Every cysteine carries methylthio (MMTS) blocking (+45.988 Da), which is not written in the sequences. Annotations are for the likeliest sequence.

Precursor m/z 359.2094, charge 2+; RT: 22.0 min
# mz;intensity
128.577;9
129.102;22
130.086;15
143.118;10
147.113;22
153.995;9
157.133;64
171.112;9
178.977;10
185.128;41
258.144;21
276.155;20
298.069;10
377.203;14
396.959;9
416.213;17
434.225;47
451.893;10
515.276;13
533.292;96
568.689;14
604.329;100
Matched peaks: 129.10 [y1-H2O], 130.09 [y1-NH3], 143.12 [internal AV-CO], 147.11 [y1], 157.13 [a2], 171.11 [internal AV], 185.13 [b2], 258.14 [y2-H2O], 276.16 [y2], 377.20 [y3], 416.21 [y4-H2O], 434.23 [y4], 515.28 [y5-H2O], 533.29 [y5], 604.33 [y6]
Top candidate: IAVGTEK (high, 99%)
Modifications: none
Mass error: -3.6 ppm
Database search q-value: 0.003
Precursor neutral mass: 716.404 Da
Residues whose order the peaks leave open: none

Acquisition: The sample under study is from Marchantia polymorpha. The proteins had been digested by trypsin. For these measurements the instrument was Orbitrap Exploris 480 and fragmentation was done by HCD.